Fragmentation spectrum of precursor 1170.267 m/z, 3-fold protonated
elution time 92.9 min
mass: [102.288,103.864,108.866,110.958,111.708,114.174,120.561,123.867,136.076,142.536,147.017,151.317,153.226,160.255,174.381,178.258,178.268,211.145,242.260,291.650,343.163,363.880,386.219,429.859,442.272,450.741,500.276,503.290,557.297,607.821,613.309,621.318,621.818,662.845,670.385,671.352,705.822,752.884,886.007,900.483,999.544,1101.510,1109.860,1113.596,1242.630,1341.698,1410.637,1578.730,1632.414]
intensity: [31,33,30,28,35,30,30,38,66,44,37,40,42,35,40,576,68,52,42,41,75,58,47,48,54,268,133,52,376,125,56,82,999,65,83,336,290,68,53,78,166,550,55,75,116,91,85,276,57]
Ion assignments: 1101.510 -> y9, 1410.637 -> y12 +PPD, 705.822 -> y12²⁺, 1578.730 -> y14 +PA, 442.272 -> b1 +(+304.21)-H, 670.385 -> b3 +LD, 386.219 -> b4²⁺ +T, 900.483 -> b5 +E, 450.741 -> b5²⁺, 999.544 -> b6 +V, 500.276 -> b6²⁺, 1113.596 -> b7 +N, 557.297 -> b7²⁺, 1242.630 -> b8 +E, 621.818 -> b8²⁺, 1341.698 -> b9 +V, 671.352 -> b9²⁺, 752.884 -> b10²⁺ +Y, 613.309 -> b8-NH3²⁺, 662.845 -> b9-NH3²⁺, 211.145 -> internal LP, 343.163 -> internal EVN, 136.076 -> Y immonium
Sequences that fit:
1. (+304.21)-HLDTEVNEVYISLLPAPPDPEEEEEIAR - 90%
Calculated monoisotopic mass: 3507.7582 Da
Matched intensity: 72%
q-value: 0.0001
Source protein: Heat shock protein beta-2 (Hspb2, Q99PR8)
Protein positions: 152-179
Order not fixed by the main ion series: L2-D3, I11-L14, P15-A16, P17-D19, P20-R28

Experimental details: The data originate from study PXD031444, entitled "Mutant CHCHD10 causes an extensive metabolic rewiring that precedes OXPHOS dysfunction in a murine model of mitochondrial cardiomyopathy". The sample material stems from Mus musculus. Conditions of this sample: material: heart. Proteolysis: trypsin. The instrument in this experiment was Orbitrap Fusion Lumos; ions were fragmented by HCD.